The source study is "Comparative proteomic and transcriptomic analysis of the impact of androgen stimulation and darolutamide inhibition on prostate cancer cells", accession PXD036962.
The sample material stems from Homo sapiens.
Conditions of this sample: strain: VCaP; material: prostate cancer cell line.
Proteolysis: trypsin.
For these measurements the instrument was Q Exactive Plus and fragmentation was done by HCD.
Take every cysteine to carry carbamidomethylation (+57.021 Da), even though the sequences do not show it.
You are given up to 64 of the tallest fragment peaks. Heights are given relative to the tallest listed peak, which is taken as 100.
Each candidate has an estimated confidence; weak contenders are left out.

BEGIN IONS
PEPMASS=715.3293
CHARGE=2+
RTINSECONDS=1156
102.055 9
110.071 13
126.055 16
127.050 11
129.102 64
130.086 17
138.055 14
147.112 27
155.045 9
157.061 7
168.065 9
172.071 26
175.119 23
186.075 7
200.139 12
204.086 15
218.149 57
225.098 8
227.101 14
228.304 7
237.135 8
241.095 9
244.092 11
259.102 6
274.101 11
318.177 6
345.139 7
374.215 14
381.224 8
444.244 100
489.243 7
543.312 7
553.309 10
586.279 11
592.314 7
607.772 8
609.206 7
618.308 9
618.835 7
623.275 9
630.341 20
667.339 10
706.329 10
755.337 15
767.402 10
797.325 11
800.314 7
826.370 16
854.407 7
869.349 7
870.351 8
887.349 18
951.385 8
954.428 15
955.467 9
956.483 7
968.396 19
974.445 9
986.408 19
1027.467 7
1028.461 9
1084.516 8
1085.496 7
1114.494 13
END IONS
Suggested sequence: GNSSETSHSVPEAK, 0.99
Modifications: none
Molecular formula: C57H92N18O25
Monoisotopic mass: 1428.6481 Da
Mass error: -2.8 ppm
Intensity explained: 57%
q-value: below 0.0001
Residues whose order the peaks leave open: G1-N2, T6-S7, P11-E12
Assigned peaks:
444.244 → y(4)+
129.102 → y(1)-H2O+
218.149 → y(2)+
147.112 → y(1)+
172.071 → b(2)+
630.341 → y(6)+
968.396 → b(10)-H2O+
986.408 → b(10)+
887.349 → b(9)+
130.086 → y(1)-NH3+
227.101 → internal PE
110.071 → immonium H
200.139 → y(2)-H2O+
586.279 → y(11)++
767.402 → y(7)+
706.329 → precursor-H2O++
955.467 → y(9)+
241.095 → b(3)-H2O+
102.055 → immonium E
155.045 → b(2)-NH3+
1084.516 → y(10)+
225.098 → internal SH
800.314 → b(8)+
543.312 → y(5)+
259.102 → b(3)+